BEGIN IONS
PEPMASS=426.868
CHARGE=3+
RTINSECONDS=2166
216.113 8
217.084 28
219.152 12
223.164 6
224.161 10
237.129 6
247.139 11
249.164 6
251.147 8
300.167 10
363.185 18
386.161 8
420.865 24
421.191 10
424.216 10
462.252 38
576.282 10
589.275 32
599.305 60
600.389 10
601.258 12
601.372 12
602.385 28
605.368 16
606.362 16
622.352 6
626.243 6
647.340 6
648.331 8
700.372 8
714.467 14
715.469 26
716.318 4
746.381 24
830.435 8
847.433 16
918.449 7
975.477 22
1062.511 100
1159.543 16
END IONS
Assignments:
b2 217.084
y3 363.185
prec-H2O+++ 420.865
prec-NH3+++ 421.191
y7++ 424.216
y4 462.252
y11++ 589.275
y5 599.305
y6 746.381
y7 847.433
y8 918.449
y9 975.477
y10 1062.511
y11-H2O 1159.543
Suggested sequence: TDSGATFHVGMR
Probability: 99%
Runners-up: none found
Mods: none; Molecular formula: C53H83N17O18S; Monoisotopic mass: 1277.5823 Da; Bond coverage: 9 of 11

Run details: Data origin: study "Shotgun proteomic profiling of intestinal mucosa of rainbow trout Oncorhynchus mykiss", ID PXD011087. The sample under study is from Oncorhynchus mykiss. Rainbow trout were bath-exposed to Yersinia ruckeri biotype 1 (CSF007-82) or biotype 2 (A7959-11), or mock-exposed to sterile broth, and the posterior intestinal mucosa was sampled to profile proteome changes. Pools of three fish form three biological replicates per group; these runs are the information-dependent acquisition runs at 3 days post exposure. Sample details: material: posterior intestinal mucosa; treatment: mock exposure (sterile tryptic soya broth); time: 3 days post exposure; extract: FASP tryptic digest. The proteins had been digested by trypsin. Measurements were performed with TripleTOF 5600 as the instrument.